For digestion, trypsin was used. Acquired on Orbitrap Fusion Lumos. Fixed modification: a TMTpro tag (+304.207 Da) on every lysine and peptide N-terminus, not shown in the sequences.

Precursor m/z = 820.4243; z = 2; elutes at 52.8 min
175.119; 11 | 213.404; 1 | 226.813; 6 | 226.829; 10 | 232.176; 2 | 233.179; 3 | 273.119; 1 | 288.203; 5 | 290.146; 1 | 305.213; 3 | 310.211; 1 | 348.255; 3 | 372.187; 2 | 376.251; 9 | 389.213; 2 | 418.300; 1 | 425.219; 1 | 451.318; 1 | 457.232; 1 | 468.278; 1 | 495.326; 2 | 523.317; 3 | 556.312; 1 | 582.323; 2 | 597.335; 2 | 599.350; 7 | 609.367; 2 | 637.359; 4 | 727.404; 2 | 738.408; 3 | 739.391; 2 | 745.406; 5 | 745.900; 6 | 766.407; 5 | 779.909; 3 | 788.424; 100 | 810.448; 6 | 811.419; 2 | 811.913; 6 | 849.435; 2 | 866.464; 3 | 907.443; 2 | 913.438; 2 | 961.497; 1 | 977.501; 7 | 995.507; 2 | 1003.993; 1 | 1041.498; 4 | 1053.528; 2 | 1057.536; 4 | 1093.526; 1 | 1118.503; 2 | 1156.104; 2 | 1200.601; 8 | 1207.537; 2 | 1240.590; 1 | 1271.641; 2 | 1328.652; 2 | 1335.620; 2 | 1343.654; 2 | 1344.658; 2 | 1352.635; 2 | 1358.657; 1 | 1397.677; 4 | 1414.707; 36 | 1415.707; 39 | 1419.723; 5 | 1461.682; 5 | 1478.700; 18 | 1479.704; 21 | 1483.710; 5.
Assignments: 175.12 -> y1, 273.12 -> y2-17, 290.15 -> y2, 305.21 -> cleaved tag, 348.26 -> a1, 372.19 -> y3-17, 376.25 -> b1, 389.21 -> y3, 495.33 -> a2, 523.32 -> b2, 582.32 -> y5-17, 599.35 -> y5, 609.37 -> a3, 637.36 -> b3, 727.40 -> y6, 738.41 -> a4, 766.41 -> b4, 788.42 -> p-64(2+), 810.45 -> y7-64, 811.42 -> p-18(2+), 811.91 -> p-17(2+), 849.44 -> b5-64, 913.44 -> b5, 977.50 -> b6-64, 1041.50 -> b6, 1053.53 -> y9-64, 1200.60 -> y10-64
Ranked matches:
  AFNEM[Oxidation]QPIVDR [secure, 99%]
PTMs: oxidation on M5
Chemical formula: C65[13C]7H115N17[15N]2O22S
Calculated monoisotopic mass: 1638.8360 Da
Precursor error: -1.2 ppm
Bond coverage: 9 of 10
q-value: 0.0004
Neutral mass: 1638.834 Da
Residues the ladder does not order: P7-I8